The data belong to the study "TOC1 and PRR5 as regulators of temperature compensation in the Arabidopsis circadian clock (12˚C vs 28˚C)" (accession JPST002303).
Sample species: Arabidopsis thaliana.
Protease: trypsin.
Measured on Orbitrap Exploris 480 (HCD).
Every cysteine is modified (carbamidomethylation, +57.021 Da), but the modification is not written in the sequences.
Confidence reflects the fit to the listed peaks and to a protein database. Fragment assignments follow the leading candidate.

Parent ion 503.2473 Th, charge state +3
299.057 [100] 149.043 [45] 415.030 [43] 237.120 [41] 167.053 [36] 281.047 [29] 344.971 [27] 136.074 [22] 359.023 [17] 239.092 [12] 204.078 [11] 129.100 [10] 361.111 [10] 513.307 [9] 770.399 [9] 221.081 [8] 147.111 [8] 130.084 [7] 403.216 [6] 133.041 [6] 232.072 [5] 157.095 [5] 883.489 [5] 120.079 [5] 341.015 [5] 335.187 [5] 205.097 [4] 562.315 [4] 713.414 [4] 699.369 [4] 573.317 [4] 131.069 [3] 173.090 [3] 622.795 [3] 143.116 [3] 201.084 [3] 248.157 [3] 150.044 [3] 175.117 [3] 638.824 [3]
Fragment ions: y1 +K 147.111, y2 +T 248.157, y3 +S 335.187, y5 +NI 562.315, y6 +H 699.369, y7 +A 770.399, y8 +I 883.489, y1-H2O 129.100, y1-NH3 130.084, a2 237.120, immonium C(cam) 133.041, immonium Y 136.074
Best match: TYCAEIAHNISTK
How sure: 99%
Other possibilities: -
Modifications: only the fixed ones | Precursor mass error: +4.2 ppm | Cleavages seen: 7 of 12 | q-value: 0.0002 | Protein match: Large ribosomal subunit protein eL32y (RPL32B, Q9FHG2) | Protein's organism: Arabidopsis thaliana | Measured neutral mass: 1506.720 Da